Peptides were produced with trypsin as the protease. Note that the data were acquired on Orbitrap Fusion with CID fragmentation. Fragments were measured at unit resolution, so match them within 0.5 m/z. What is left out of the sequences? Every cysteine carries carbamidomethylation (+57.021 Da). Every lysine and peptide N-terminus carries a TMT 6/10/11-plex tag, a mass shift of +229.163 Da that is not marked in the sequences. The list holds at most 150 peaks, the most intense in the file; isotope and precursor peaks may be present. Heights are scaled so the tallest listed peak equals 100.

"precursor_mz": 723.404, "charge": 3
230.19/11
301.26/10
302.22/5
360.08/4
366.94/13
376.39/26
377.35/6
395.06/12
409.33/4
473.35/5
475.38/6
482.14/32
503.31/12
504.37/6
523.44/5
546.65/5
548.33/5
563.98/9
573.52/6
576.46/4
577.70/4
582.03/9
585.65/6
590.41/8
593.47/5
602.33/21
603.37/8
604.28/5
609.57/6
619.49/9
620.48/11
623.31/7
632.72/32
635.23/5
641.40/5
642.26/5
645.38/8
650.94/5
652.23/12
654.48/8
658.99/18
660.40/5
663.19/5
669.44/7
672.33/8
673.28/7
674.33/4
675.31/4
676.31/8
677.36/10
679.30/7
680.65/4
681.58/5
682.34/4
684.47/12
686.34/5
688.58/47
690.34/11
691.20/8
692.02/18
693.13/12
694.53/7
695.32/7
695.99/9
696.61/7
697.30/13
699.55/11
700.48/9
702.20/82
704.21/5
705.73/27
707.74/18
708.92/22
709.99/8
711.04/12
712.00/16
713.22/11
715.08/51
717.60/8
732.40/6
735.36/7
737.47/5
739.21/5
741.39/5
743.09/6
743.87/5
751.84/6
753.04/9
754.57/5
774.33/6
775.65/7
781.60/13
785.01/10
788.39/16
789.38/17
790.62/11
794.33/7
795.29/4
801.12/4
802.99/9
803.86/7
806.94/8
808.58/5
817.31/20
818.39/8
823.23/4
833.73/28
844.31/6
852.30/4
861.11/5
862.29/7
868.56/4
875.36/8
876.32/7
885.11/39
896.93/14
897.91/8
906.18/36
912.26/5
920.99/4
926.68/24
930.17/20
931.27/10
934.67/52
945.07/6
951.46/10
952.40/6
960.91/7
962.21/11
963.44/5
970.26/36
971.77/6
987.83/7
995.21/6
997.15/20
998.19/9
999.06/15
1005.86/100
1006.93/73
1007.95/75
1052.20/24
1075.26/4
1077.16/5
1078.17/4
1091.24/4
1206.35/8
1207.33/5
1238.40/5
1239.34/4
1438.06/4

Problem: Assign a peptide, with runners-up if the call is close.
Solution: SGESQVLFETEISRK
Probability correct: 0.99

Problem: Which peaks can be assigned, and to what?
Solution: y4^2 (366.94), y1 (376.39), y1 13C (377.35), y6^2 (482.14), b3 (503.31), b4 (590.41), y3-17 (602.33), y3-17 13C (603.37), y3 (619.49), b10-18^2 (645.38), y9^2 (676.31), y4 (732.40), b6 (817.31), b6 13C (818.39), y12^2 (833.73), b14^2 (896.93), y14^2 (926.68)

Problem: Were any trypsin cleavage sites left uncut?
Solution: 1, located after R14.

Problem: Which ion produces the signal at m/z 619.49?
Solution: It is y3 at m/z 619.49: the last 3 residues (SRK), charge 1+.